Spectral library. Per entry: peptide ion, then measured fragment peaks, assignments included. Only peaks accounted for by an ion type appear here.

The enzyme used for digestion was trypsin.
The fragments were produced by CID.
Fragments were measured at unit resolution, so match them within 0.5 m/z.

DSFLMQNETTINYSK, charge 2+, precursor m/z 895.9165
397.2 [2216] "y3"
493.4 [668] "y4-H2O"
511.4 [10000] "y4"
512.5 [1838] "y4+i"
624.4 [1714] "y5"
721.6 [2208] "y12^2"
795.2 [3613] "y13^2"
826.6 [3379] "y7"
887.2 [2942] "precursor-H2O^2"
965.6 [1395] "b8"
1066.5 [843] "b9"
1069.7 [2415] "y9"
1070.6 [770] "y9+i"
1167.6 [786] "b10"
1197.4 [2681] "y10"
1198.6 [1388] "y10+i"
1280.6 [5776] "b11"
1281.6 [3442] "b11+i"
1328.6 [2488] "y11"
1329.5 [2203] "y11+i"
1644.7 [1059] "b14"
Confidence: 0.99

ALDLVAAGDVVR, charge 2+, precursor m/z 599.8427
274.2 [550] "y2"
300.2 [627] "b3"
373.4 [364] "y3"
385.3 [634] "a4"
413.3 [1530] "b4"
484.4 [1265] "a5"
488.3 [1791] "y4"
494.4 [309] "b5-H2O"
512.3 [4221] "b5"
513.4 [408] "b5+i"
545.3 [6528] "y5"
546.3 [1240] "y5+i"
583.3 [4509] "b6"
584.4 [755] "b6+i"
591.0 [1945] "precursor-H2O^2"
616.4 [4929] "y6"
617.5 [492] "y6+i"
636.5 [332] "b7-H2O"
654.4 [4976] "b7"
655.6 [914] "b7+i"
687.4 [10000] "y7"
688.4 [1444] "y7+i"
711.4 [1820] "b8"
712.5 [279] "b8+i"
786.5 [2389] "y8"
787.6 [538] "y8+i"
899.6 [400] "y9"
925.6 [906] "b10"
1024.6 [1027] "b11"
1025.6 [480] "b11+i"
Confidence: 0.99

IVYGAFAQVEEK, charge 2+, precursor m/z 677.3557
213.1 [1067] "b2"
276.2 [813] "y2"
376.3 [613] "b3"
387.2 [1208] "y3-H2O"
405.2 [1700] "y3"
433.3 [527] "b4"
476.3 [1050] "a5"
504.3 [2964] "y4 or b5"
571.2 [10000] "y10^2"
615.4 [401] "y5-NH3"
621.2 [809] "y11^2"
623.4 [703] "a6"
632.4 [3267] "y5"
651.4 [2167] "b6"
652.4 [1069] "b6+i"
703.4 [5991] "y6"
722.5 [1660] "b7"
850.5 [8535] "y7"
851.6 [2969] "y7+i"
921.6 [1864] "y8"
922.6 [1098] "y8+i"
949.6 [1534] "b9"
950.6 [776] "b9+i"
978.5 [4014] "y9"
979.6 [1142] "y9+i"
1078.7 [1383] "b10"
1141.6 [8911] "y10"
1142.6 [4470] "y10+i"
1207.7 [678] "b11"
1208.7 [435] "b11+i"
Confidence: 0.99

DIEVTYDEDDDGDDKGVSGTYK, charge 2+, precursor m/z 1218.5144
457.2 [956] "b4"
555.3 [2991] "y5"
556.3 [1082] "y5+i"
703.4 [1721] "b6-H2O"
711.4 [1853] "y7"
721.3 [966] "b6"
836.4 [1317] "b7"
839.5 [5078] "y8"
840.5 [1909] "y8+i"
930.9 [1438] "y17-H2O^2"
940.1 [1786] "y17^2"
947.5 [944] "b8-H2O"
954.5 [7646] "y9"
955.6 [2673] "y9+i"
990.7 [5249] "y18^2"
1040.2 [6987] "y19^2"
1080.5 [2173] "b9"
1095.7 [3306] "y20-H2O^2"
1104.6 [2927] "y20^2"
1108.6 [1212] "y11-H2O"
1126.6 [10000] "y11"
1127.5 [3088] "y11+i"
1161.2 [5039] "y21^2"
1195.4 [957] "b10"
1241.7 [3889] "y12"
1242.7 [2166] "y12+i"
1338.7 [1329] "y13-H2O"
1356.7 [4961] "y13"
1357.6 [2451] "y13+i"
1453.7 [953] "y14-H2O"
1471.7 [2671] "y14"
1472.7 [1537] "y14+i"
1482.6 [1831] "b13"
1582.8 [1066] "y15-H2O"
1600.7 [4993] "y15"
1601.7 [2443] "y15+i"
1697.8 [1194] "y16-H2O or a15"
1715.8 [3335] "y16"
1716.8 [3149] "y16+i"
1878.8 [2222] "y17"
1879.7 [2969] "y17+i"
1881.7 [2374] "b17"
1882.8 [1680] "b17+i"
1979.9 [2449] "y18"
1980.9 [1711] "y18+i"
Confidence: 0.99

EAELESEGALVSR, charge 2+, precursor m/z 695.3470
361.2 [1195] "y3"
474.4 [1852] "y4"
554.3 [979] "b5-H2O"
602.5 [1621] "y6"
659.2 [3182] "b6"
686.1 [10000] "precursor-H2O^2"
818.4 [4728] "y8"
819.4 [1306] "y8+i"
916.5 [1178] "b9"
947.5 [2820] "y9"
948.7 [1387] "y9+i"
1060.6 [1048] "y10"
1128.6 [1284] "b11"
1129.6 [1014] "b11+i"
Confidence: 0.99